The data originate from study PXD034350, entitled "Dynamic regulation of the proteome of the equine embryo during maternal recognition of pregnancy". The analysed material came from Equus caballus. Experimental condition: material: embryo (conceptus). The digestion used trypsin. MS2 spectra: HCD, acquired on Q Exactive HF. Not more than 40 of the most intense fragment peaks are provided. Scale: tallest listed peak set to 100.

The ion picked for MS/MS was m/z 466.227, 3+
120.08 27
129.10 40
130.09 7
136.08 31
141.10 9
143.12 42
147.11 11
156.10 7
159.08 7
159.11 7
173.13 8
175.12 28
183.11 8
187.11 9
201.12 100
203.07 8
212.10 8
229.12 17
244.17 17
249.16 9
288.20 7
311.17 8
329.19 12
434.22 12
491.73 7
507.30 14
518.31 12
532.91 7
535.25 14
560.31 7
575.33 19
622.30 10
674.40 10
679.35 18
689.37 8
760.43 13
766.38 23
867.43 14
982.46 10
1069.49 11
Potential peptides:
* DIVSDTSGD(cam)FRK 25%
* something unlisted 75%
Ion assignments: 120.08 [imm(F)], 129.10 [y1-H2O], 130.09 [y1-NH3], 147.11 [y1], 159.11 [int VS-CO], 187.11 [int VS], 201.12 [a2], 203.07 [int SD], 229.12 [b2], 434.22 [y7^2+], 491.73 [y8^2+], 535.25 [y9^2+], 679.35 [y5], 766.38 [y6], 867.43 [y7], 982.46 [y8], 1069.49 [y9]